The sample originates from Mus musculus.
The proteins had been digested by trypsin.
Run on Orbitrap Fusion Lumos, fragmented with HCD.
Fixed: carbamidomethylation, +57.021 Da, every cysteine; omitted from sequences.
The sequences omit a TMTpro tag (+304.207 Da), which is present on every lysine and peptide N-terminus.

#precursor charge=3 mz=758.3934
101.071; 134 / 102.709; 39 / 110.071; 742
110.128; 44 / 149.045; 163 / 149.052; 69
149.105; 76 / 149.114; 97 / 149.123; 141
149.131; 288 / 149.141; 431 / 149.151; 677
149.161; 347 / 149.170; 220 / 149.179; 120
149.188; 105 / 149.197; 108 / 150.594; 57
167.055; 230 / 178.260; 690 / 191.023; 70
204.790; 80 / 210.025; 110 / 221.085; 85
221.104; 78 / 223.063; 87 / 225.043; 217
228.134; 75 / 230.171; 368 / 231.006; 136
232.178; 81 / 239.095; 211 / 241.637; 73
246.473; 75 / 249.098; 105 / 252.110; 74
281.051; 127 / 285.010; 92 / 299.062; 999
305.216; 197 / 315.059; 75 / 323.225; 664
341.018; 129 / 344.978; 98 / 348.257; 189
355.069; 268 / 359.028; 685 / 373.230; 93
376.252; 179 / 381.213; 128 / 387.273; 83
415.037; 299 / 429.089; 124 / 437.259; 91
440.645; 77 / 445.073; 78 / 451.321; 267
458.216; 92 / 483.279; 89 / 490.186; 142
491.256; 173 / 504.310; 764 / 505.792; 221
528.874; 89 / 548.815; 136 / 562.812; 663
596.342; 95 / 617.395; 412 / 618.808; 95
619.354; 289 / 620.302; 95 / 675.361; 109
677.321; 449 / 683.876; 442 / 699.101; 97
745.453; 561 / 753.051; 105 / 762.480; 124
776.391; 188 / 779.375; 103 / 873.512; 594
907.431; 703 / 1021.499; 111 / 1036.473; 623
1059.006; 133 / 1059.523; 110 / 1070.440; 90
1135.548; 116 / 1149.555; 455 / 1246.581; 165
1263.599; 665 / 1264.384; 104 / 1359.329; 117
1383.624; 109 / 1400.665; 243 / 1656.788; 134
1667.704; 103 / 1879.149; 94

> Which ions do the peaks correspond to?
101.071 imm Q, 110.071 imm H, 228.134 int. NL, 252.110 int. HN, 305.216 whole tag, 348.257 a1, 376.252 b1, 491.256 y4, 504.310 b2, 505.792 b6 2+, 562.812 b7 2+, 617.395 b3, 619.354 b8 2+, 620.302 y5, 675.361 b9-NH3 2+, 677.321 y6, 683.876 b9 2+, 745.453 b4, 776.391 y7, 873.512 b5, 907.431 y8, 1036.473 y9, 1149.555 y10, 1246.581 y11-NH3, 1263.599 y11, 1383.624 y12-NH3, 1400.665 y12, 1656.788 y14

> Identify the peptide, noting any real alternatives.
AQLQQHNLEMVGESTRQ (prob. 99%)

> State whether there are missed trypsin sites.
1 missed, following R16.

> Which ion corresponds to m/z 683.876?
m/z 683.876 is b9 2+: the first 9 residues (AQLQQHNLE), charge 2+.

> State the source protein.
Upstream stimulatory factor 2 (Usf2, Q64705), residues 330 to 346.

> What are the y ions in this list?
y4, y5, y6, y7, y8, y9, y10, y11, y12 and y14.